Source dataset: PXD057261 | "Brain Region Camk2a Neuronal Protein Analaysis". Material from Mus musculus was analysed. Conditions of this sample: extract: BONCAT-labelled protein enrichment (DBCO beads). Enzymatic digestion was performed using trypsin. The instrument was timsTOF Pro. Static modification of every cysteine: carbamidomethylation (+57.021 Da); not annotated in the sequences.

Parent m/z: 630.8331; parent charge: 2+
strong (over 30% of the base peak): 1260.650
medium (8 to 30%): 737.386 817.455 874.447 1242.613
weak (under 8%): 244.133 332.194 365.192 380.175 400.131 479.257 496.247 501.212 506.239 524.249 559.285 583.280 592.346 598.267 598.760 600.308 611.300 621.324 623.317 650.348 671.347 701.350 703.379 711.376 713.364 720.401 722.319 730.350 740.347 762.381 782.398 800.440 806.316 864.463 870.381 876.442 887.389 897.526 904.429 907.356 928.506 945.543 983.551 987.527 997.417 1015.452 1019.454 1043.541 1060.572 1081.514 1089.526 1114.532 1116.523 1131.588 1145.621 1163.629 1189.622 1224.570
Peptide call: AEDKPQLFNAK
Est. probability: 0.99
PTMs: none
Molecular formula: C56H89N15O18
Calculated monoisotopic mass: 1259.6510 Da
Precursor error: +0.5 ppm
Matched intensity: 55%
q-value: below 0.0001
Observed mass: 1259.652 Da
Residues whose order the peaks leave open: N9-A10
Annotation:
y3 332.194
y4 479.257
y5 592.346
y6 720.401
y7 817.455
y8 945.543
y9 1060.572
y10 1189.622
b7 782.398
b10 1114.532
y6-NH3 703.379
y7-NH3 800.440
y8-NH3 928.506
y9-NH3 1043.541
prec 1260.650
int. PQLFN 600.308
int. PQLFNA 671.347